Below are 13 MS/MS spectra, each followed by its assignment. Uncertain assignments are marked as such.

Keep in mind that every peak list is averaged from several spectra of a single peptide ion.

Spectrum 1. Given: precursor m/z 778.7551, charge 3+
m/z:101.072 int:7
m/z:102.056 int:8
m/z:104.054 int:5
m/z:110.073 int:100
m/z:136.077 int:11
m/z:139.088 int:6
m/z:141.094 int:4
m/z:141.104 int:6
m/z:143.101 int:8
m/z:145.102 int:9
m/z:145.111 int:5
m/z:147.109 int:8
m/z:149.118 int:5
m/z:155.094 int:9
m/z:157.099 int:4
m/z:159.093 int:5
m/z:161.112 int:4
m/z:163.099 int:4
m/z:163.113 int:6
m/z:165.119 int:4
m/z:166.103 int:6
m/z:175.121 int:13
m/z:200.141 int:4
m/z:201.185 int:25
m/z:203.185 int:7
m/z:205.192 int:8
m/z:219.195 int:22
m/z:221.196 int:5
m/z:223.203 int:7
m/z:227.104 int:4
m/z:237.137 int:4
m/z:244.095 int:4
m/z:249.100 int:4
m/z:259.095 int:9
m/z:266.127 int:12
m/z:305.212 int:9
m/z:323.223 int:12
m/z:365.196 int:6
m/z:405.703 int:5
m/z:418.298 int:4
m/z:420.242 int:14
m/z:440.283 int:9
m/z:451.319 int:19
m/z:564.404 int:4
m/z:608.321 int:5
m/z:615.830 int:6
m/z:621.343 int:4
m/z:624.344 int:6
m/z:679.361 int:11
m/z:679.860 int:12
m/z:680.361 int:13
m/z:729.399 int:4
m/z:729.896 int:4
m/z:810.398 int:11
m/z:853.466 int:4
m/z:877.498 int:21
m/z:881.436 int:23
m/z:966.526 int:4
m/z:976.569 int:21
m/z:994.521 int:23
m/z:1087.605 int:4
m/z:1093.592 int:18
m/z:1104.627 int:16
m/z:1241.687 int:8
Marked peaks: y1 +R (175.121); y6 (608.321); y7 +A (679.361); y9 +VV (877.498); y10 +V (976.569); y11 +Q (1104.627); y12 +H (1241.687); y12^2 (621.343); b1 +[+304.2054]-D (420.242); b4 +FNE (810.398); b5 +A (881.436); b6 +L (994.521); b7 +V (1093.592); b8^2 +H (615.830); b9^2 +Q (679.860); b10^2 +V (729.399); y11-NH3 (1087.605); a6 (966.526); int VH (237.137); int NE (244.095); int HQ (266.127); int VHQ (365.196); Q immonium (101.072); E immonium (102.056); H immonium (110.073); Y immonium (136.077); tag ion (305.212); b9^2 M+1 (680.361); b10^2 M+1 (729.896)
Candidate: [+304.2054]-DFNEALVHQVVVAYAAGAR (secure, 99%)
Modified residues: an iTRAQ 8-plex tag on the N-terminus | Bond coverage: 11 of 18

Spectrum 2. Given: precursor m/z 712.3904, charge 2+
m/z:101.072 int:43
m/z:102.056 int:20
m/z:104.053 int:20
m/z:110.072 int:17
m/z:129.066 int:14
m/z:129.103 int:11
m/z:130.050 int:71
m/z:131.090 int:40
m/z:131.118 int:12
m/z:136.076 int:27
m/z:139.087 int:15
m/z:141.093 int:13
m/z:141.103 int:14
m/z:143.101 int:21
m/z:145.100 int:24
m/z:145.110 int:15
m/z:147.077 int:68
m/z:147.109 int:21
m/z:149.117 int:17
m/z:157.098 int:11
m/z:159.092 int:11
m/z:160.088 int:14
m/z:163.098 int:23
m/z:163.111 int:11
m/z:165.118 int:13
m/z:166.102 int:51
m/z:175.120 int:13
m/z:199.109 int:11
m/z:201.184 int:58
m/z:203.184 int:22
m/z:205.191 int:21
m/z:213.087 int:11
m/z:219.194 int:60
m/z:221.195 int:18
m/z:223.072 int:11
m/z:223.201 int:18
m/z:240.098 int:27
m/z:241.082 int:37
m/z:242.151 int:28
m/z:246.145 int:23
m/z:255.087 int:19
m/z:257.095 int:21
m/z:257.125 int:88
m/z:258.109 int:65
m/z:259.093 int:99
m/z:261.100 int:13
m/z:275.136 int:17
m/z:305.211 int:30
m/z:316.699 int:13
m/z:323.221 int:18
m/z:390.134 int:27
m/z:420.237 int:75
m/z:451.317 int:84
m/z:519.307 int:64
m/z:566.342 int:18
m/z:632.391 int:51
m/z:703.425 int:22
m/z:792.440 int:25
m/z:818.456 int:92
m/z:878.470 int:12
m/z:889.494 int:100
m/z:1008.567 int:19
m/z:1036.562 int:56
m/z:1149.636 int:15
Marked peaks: y1 +Q (147.077); y2 +Q (275.136); b1 +[+304.2054]-D (420.237); b2 +V (519.307); b3 +I (632.391); b4 +A (703.425); b5 +D (818.456); b6 +A (889.494); b7 +F (1036.562); b8 +L (1149.636); y1-H2O (129.066); y1-NH3 (130.050); y2-H2O (257.125); y2-NH3 (258.109); a7 (1008.567); Q immonium (101.072); tag ion (305.211)
Candidate: [+304.2054]-DVIADAFLQQ (secure, 99%)
Modified residues: an iTRAQ 8-plex tag on the N-terminus | Bond coverage: 9 of 9

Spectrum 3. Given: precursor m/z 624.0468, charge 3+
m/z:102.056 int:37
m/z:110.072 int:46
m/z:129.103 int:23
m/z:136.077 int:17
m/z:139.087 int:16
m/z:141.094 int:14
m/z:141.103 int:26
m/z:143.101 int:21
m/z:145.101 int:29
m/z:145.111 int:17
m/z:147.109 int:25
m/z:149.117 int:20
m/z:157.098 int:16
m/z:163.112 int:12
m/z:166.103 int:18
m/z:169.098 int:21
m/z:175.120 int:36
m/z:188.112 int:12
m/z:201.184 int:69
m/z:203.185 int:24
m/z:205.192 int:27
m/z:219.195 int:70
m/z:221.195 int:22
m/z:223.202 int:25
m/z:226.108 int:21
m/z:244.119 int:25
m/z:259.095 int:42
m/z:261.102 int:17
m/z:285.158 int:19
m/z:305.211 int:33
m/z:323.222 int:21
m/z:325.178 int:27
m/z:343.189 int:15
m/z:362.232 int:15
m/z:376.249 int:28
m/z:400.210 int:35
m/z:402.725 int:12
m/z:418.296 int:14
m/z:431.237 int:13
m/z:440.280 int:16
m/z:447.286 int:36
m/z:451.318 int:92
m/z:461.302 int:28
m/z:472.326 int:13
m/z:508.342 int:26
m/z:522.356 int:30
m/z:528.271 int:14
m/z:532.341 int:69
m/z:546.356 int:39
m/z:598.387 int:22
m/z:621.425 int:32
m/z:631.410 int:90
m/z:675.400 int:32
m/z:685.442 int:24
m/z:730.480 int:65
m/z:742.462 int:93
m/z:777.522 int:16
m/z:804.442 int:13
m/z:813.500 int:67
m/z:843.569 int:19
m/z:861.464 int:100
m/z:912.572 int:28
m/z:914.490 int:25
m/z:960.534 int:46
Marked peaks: y1 +K[+304.2054] (451.318); y2 +F (598.387); y5 +N[+0.9840]SN (914.490); b1 +[+304.2054]-G (362.232); b2 +V (461.302); b3 +A (532.341); b4 +V (631.410); b5 +V (730.480); b6 +I (843.569); tag ion (305.211)
Candidate: [+304.2054]-GVAVVIIN[+0.9840]SNFK[+304.2054] (favoured, 70%); alternatively [+304.2054]-GVAVVIINSN[+0.9840]FK[+304.2054] (outside chance, 30%)

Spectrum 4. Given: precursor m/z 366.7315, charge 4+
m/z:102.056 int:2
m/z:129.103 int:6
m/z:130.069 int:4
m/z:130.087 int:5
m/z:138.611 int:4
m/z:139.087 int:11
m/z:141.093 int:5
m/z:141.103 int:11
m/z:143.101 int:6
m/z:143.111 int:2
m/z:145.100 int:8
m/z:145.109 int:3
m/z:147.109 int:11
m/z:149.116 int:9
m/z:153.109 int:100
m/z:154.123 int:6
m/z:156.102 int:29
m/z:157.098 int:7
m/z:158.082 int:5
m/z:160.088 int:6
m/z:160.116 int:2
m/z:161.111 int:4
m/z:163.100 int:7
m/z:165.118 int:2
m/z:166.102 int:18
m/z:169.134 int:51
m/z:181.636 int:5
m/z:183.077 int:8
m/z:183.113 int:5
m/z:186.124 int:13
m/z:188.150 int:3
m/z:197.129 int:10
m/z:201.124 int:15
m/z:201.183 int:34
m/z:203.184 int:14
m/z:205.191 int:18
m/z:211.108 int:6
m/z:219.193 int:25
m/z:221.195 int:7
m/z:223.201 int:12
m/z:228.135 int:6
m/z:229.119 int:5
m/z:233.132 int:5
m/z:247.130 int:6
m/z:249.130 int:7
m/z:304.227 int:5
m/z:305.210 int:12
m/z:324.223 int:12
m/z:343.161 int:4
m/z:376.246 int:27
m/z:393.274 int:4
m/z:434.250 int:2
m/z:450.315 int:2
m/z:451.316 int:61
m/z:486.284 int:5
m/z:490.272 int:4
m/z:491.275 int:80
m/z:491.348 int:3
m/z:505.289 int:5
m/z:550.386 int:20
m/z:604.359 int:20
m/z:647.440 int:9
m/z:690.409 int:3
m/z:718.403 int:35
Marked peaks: y1 +K[+304.2054] (451.316); y2 +V (550.386); y3 +P (647.440); y3^2 (324.223); b1 +[+304.2054]-A (376.246); b2 +D (491.275); b3 +L (604.359); b4 +N (718.403); a4 (690.409); int DLN (343.161); tag ion (305.210)
Candidate: [+304.2054]-ADLNVPVK[+304.2054] (secure, 99%)
Modified residues: an iTRAQ 8-plex tag on the N-terminus and an iTRAQ 8-plex tag on K8 | Bond coverage: 7 of 7

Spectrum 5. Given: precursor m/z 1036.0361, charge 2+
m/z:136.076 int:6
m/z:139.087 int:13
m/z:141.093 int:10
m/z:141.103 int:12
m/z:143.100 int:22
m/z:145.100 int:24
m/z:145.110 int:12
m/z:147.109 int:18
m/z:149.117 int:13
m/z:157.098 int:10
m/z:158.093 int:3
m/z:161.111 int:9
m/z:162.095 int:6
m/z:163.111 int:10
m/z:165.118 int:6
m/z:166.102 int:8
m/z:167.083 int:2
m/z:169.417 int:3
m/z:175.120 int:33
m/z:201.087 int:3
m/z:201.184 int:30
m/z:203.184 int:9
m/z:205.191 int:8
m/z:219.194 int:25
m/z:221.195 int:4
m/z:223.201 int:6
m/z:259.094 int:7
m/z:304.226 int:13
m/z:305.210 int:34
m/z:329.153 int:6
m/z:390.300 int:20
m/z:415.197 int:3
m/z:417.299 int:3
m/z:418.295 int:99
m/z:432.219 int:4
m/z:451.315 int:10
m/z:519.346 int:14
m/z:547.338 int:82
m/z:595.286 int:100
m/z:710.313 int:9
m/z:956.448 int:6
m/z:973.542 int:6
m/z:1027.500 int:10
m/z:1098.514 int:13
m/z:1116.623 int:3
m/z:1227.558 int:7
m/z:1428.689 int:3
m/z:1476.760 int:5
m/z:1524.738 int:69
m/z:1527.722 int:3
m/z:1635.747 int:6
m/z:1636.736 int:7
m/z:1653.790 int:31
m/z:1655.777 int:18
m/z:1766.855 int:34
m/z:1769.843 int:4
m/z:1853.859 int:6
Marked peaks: y1 +R (175.120); y4 +GAE (432.219); y5 +Y (595.286); y6 +D (710.313); y8 +FV (956.448); y9 +A (1027.500); y10 +A (1098.514); y11 +E (1227.558); y14 +PSL (1524.738); y15 +E (1653.790); b1 +[+304.2054]-I (418.295); b2 +E (547.338); b6 (973.542); b11 (1476.760); y1-NH3 (158.093); y4-NH3 (415.197); y15-H2O (1635.747); y15-NH3 (1636.736); a1 (390.300); a2 (519.346); int EA (201.087); Y immonium (136.076); tag ion (305.210)
Candidate: [+304.2054]-IEPSLEAAFVDYGAER (secure, 99%)
Modified residues: an iTRAQ 8-plex tag on the N-terminus | Bond coverage: 10 of 15

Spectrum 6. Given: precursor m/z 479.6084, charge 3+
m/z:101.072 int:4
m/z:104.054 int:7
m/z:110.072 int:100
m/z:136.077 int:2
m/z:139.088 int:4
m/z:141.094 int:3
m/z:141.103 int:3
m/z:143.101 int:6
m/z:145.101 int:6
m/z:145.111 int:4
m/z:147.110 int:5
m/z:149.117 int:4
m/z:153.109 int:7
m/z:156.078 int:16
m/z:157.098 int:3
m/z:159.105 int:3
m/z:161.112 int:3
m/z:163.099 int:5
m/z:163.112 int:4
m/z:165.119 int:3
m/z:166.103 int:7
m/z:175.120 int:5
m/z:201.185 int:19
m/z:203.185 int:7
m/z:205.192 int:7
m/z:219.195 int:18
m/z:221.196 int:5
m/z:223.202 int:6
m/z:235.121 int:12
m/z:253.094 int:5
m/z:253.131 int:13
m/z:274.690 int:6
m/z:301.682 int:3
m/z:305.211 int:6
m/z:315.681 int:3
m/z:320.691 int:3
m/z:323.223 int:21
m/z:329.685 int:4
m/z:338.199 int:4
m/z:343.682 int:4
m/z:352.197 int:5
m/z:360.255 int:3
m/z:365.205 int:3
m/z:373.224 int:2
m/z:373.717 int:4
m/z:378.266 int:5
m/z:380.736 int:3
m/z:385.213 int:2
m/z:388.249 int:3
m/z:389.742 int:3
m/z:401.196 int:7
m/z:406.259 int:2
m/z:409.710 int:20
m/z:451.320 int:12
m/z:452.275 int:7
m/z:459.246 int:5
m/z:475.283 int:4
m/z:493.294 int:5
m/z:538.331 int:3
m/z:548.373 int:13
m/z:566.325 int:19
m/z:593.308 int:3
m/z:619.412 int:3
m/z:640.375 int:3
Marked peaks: y1 +K[+304.2054] (451.320); y2 +P (548.373); y2^2 (274.690); y3 +A (619.412); b2 +[+304.2054]-FN (566.325); b3^2 +H (352.197); b4^2 +D (409.710); b3-NH3^2 (343.682); b4-NH3^2 (401.196); a2 (538.331); int HD (253.094); H immonium (110.072); tag ion (305.211)
Candidate: [+304.2054]-FNHDAPK[+304.2054] (secure, 99%)
Modified residues: an iTRAQ 8-plex tag on the N-terminus and an iTRAQ 8-plex tag on K7 | Bond coverage: 5 of 6

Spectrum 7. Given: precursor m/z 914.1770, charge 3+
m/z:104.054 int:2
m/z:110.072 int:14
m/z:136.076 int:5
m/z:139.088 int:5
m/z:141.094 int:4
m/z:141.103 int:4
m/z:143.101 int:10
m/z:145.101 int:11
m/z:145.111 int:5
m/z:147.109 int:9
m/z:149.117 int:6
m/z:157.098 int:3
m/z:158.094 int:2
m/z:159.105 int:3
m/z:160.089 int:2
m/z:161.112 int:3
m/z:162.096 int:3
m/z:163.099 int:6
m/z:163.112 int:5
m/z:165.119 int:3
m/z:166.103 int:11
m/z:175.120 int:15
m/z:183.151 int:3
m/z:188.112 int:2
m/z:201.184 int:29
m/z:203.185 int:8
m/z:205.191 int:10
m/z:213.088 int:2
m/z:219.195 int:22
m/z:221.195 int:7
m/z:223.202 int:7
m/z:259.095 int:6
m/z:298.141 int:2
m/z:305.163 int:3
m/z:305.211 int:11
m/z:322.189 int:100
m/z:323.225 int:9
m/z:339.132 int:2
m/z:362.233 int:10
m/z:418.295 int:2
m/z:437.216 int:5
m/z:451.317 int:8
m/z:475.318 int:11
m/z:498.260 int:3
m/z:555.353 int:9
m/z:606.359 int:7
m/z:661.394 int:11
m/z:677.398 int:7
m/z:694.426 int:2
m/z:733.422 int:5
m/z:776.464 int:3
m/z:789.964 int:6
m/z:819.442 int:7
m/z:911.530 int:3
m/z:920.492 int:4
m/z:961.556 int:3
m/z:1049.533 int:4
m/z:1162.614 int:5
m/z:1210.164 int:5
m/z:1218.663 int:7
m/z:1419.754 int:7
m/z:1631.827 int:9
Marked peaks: y1 +R (175.120); y2 +F (322.189); y3 +N[+0.9840] (437.216); y7 (819.442); y8 +T (920.492); y9 +E (1049.533); y10 +I (1162.614); y13 +GSI (1419.754); y15 +PD (1631.827); b1 +[+304.2054]-G (362.233); b2 +L (475.318); b3 +M (606.359); b4 +A (677.398); b5^2 +K[+304.2054] (555.353); b7^2 +PD (661.394); b9^2 +GS (733.422); b10^2 +I (789.964); b13^2 +IET (961.556); b18^2 (1210.164); y1-NH3 (158.094); int PD (213.088); int PITAN[+0.9840] (498.260); M immonium (104.054); tag ion (305.211)
Candidate: [+304.2054]-GLMAK[+304.2054]PDGSIIETPITAN[+0.9840]FR (secure, 99%)
Modified residues: an iTRAQ 8-plex tag on the N-terminus, an iTRAQ 8-plex tag on K5 and deamidation on N18 | Bond coverage: 14 of 19

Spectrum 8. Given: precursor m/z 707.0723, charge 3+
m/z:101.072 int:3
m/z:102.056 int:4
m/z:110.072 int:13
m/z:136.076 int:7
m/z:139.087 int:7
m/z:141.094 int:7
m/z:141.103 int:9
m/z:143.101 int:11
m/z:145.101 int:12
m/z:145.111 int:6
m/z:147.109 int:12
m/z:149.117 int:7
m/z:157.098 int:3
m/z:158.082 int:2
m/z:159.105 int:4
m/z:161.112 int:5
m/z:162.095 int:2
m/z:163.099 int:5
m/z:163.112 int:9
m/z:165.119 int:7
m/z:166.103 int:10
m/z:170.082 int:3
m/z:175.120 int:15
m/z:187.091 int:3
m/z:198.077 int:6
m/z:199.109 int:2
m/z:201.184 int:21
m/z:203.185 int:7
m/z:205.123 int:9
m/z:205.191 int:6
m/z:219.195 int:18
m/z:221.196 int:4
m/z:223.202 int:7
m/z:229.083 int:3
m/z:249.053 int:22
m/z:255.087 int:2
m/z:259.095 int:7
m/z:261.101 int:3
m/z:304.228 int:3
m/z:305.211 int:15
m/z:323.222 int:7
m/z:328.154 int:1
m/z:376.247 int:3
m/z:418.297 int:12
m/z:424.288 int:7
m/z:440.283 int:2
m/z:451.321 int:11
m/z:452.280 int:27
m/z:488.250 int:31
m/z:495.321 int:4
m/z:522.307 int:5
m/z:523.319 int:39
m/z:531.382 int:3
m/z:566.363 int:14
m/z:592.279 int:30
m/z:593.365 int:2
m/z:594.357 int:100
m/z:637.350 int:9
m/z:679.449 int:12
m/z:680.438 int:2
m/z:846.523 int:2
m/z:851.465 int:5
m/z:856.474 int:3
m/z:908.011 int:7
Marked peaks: y1 +R (175.120); y9^2 (522.307); y11^2 +TE (637.350); y15^2 (851.465); b1 +[+304.2054]-I (418.297); b2 +L (531.382); b5 +SID (846.523); y7-NH3 (856.474); Q immonium (101.072); E immonium (102.056); tag ion (305.211)
Candidate: [+304.2054]-ILSIDTEGLTAEQIRR (probable, 90%)
Modified residues: an iTRAQ 8-plex tag on the N-terminus | Bond coverage: 5 of 15

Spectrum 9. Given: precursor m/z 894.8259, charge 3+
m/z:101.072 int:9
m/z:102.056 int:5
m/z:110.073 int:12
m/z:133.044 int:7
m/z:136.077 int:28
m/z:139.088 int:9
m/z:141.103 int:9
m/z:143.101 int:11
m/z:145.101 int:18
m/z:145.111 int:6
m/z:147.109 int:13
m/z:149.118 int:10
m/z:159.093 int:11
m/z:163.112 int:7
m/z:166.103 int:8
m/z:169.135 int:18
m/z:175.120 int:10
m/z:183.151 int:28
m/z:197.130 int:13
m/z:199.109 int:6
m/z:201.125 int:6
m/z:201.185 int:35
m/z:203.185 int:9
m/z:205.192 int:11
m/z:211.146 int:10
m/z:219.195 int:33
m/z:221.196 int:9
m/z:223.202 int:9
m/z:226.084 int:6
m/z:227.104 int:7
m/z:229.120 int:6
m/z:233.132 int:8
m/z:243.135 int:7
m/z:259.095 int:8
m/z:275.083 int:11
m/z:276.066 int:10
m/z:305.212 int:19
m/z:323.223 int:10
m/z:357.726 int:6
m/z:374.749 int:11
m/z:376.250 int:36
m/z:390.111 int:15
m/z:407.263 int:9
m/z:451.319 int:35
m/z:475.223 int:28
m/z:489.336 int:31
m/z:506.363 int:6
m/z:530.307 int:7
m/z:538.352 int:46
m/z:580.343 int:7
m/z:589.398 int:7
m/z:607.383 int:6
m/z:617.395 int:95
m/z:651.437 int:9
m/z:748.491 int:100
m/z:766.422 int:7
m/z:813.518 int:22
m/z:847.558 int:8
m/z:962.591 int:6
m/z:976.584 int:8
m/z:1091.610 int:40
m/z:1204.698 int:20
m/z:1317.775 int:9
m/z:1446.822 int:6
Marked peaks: y1 +K[+304.2054] (451.319); y2 +S (538.352); y3 +I (651.437); y4 +P (748.491); y4^2 (374.749); y5 +V (847.558); y6 +D (962.591); b1 +[+304.2054]-A (376.250); b2 +L (489.336); b3 +Q (617.395); b5 +PV (813.518); b6 +Y (976.584); b7 +D (1091.610); b8 +L (1204.698); b9 +L (1317.775); b10 +E (1446.822); a3 (589.398); int PV-CO (169.135); int PI-CO (183.151); int PV (197.130); int IS (201.125); int PI (211.146); int DL (229.120); int LE (243.135); int NC[+57.0215] (275.083); int C[+57.0215]D (276.066); int NC[+57.0215]D (390.111); int PVYD (475.223); Q immonium (101.072); E immonium (102.056); C(cam) immonium (133.044); Y immonium (136.077); tag ion (305.212)
Candidate: [+304.2054]-ALQPVYDLLENC[+57.0215]DVPISK[+304.2054] (secure, 99%)
Modified residues: an iTRAQ 8-plex tag on the N-terminus, carbamidomethylation on C12 and an iTRAQ 8-plex tag on K18 | Bond coverage: 15 of 17

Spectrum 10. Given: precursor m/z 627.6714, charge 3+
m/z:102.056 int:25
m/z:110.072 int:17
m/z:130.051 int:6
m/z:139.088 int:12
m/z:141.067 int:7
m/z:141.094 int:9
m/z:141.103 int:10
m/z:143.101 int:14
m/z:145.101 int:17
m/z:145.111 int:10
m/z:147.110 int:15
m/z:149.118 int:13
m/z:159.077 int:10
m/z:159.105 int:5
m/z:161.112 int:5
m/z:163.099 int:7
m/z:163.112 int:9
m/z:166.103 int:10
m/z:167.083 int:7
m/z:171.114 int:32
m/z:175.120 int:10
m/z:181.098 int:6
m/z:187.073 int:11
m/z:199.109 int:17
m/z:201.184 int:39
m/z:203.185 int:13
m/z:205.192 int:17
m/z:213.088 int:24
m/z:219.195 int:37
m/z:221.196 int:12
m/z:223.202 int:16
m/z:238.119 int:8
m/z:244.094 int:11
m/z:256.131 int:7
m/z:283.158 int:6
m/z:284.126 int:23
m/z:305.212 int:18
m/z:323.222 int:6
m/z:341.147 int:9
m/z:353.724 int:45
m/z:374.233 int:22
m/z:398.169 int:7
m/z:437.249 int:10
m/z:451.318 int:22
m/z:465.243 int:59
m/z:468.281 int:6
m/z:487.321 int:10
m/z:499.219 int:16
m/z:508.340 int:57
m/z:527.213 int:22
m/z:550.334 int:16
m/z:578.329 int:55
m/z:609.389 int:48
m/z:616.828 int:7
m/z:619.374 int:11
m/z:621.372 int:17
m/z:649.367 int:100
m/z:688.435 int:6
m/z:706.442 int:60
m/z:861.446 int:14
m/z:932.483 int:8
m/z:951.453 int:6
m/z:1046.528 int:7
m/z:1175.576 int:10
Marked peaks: y1 +K[+304.2054] (451.318); y2 +G (508.340); y3 +T (609.389); y4 +P (706.442); y4^2 (353.724); y10^2 (616.828); b1 +[+304.2054]-C[+57.0215] (465.243); b2 +L (578.329); b3 +A (649.367); b5 +PN[+0.9840] (861.446); b6 +A (932.483); b8 +GG (1046.528); b9 +E (1175.576); y4-H2O (688.435); a1 (437.249); a2 (550.334); a3 (621.372); int TG-H2O (141.067); int TG (159.077); int PT-CO (171.114); int PT-H2O (181.098); int N[+0.9840]A (187.073); int PT (199.109); int PN[+0.9840] (213.088); int PTG-H2O (238.119); int N[+0.9840]AG (244.094); int PTG (256.131); int APN[+0.9840] (284.126); int PN[+0.9840]AG (341.147); int PN[+0.9840]AGG (398.169); int PN[+0.9840]AGGE (527.213); E immonium (102.056); tag ion (305.212)
Candidate: [+304.2054]-C[+57.0215]LAPN[+0.9840]AGGEPTGK[+304.2054] (secure, 99%)
Modified residues: an iTRAQ 8-plex tag on the N-terminus, carbamidomethylation on C1, deamidation on N5 and an iTRAQ 8-plex tag on K13 | Bond coverage: 10 of 12

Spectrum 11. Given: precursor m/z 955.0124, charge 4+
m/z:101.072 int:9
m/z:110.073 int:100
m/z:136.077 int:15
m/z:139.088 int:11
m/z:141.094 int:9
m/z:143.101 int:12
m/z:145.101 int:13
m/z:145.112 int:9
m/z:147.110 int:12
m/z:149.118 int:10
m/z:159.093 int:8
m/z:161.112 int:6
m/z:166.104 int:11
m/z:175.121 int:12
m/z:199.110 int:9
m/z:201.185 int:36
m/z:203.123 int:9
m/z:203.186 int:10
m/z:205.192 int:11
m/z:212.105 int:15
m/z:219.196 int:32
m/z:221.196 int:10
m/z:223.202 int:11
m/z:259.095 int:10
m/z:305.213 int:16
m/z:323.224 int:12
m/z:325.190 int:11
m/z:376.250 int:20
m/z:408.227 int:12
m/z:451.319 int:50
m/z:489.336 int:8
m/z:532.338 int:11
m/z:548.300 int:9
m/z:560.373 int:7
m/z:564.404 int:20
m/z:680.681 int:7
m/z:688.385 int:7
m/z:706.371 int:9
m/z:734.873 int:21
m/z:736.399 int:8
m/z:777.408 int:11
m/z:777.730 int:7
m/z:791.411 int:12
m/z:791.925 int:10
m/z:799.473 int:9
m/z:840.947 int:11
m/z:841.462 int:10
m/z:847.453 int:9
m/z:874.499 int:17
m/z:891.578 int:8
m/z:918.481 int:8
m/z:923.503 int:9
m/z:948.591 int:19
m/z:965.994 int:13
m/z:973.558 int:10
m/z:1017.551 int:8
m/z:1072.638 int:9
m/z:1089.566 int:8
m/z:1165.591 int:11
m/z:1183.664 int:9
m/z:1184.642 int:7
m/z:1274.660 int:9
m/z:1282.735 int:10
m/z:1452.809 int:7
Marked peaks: y1 +K[+304.2054] (451.319); y2 +L (564.404); y5 +PMV (891.578); y6 +G (948.591); b1 +[+304.2054]-A (376.250); b2 +L (489.336); b3 +A (560.373); b7 (874.499); b8 +V (973.558); b9 +V (1072.638); b12^2 +HFD (736.399); b16^2 (965.994); b19^2 +HYV (1165.591); b19^3 (777.408); H immonium (110.073); Y immonium (136.077); tag ion (305.213); b19^3 M+1 (777.730)
Candidate: [+304.2054]-ALAAGADVVHFDVMDNHYVPN[+0.9840]LTIGPMVLK[+304.2054] (probable, 85%)
Modified residues: an iTRAQ 8-plex tag on the N-terminus, deamidation on N21 and an iTRAQ 8-plex tag on K30 | Bond coverage: 13 of 29

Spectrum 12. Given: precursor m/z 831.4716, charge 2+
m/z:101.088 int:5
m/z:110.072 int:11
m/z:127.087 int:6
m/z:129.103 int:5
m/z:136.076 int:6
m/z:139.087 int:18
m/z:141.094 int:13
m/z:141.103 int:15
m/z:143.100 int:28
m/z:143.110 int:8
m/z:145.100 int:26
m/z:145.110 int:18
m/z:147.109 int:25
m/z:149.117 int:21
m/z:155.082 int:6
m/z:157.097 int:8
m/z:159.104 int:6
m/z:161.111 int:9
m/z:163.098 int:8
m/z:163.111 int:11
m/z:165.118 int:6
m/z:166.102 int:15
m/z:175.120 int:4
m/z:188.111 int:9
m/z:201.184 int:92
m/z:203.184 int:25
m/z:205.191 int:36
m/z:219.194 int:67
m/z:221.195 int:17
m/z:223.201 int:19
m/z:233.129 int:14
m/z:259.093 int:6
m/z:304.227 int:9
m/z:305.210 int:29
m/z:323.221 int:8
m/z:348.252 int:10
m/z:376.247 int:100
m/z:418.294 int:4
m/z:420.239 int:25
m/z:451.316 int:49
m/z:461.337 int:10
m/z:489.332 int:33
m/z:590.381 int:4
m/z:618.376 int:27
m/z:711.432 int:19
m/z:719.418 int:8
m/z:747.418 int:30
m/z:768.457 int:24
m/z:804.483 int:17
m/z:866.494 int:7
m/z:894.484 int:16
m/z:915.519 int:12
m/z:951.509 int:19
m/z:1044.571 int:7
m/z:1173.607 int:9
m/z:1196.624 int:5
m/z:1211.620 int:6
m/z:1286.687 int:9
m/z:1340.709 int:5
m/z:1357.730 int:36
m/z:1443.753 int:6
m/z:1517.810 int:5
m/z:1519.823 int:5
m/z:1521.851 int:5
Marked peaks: y1 +K[+304.2054] (451.316); y3 +PY (711.432); y4 +G (768.457); y5 +F (915.519); y6 +E (1044.571); y7 +E (1173.607); y8 +I (1286.687); b1 +[+304.2054]-A (376.247); b2 +I (489.332); b3 +E (618.376); b4 +E (747.418); b5 +F (894.484); b6 +G (951.509); b8 +PY (1211.620); a1 (348.252); a2 (461.337); a3 (590.381); a4 (719.418); a5 (866.494); Y immonium (136.076); tag ion (305.210)
Candidate: [+304.2054]-AIEEFGPYK[+304.2054] (secure, 99%)
Modified residues: an iTRAQ 8-plex tag on the N-terminus and an iTRAQ 8-plex tag on K9 | Bond coverage: 7 of 8

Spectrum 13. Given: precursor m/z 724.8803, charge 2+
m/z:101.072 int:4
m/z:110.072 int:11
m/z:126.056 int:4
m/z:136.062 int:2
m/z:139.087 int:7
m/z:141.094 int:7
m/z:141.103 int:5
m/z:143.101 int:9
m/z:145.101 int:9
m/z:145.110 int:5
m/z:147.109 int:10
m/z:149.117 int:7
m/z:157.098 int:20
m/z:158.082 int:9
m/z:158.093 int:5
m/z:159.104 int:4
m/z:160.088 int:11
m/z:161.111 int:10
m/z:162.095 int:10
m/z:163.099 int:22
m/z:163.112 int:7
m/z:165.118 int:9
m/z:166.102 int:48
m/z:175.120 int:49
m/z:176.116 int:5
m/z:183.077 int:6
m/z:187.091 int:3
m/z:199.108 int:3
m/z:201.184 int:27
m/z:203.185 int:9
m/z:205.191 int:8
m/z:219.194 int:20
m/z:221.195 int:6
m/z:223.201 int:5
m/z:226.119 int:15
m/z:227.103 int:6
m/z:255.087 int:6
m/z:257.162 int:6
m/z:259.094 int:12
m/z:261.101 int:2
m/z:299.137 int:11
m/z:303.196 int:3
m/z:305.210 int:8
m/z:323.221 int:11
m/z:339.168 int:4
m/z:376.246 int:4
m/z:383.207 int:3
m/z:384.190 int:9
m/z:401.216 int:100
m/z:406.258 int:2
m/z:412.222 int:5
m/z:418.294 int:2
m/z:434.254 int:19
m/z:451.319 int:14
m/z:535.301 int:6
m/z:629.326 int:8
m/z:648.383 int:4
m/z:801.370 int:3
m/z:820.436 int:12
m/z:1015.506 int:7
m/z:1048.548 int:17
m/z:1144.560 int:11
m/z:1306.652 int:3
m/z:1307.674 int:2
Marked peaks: y1 +R (175.120); y3 +PE (401.216); y5 +ID (629.326); y7 +GD (801.370); y9 +TL (1015.506); b1 +[+304.2054]-E (434.254); b2 +T (535.301); b3 +L (648.383); b5 +GD (820.436); b7 +ID (1048.548); y1-NH3 (158.093); y3-H2O (383.207); y3-NH3 (384.190); a1 (406.258); tag ion (305.210)
Candidate: [+304.2054]-ETLGDIDPER (secure, 99%)
Modified residues: an iTRAQ 8-plex tag on the N-terminus | Bond coverage: 6 of 9

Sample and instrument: The sample material stems from Escherichia coli. MS2 fragmentation method: HCD.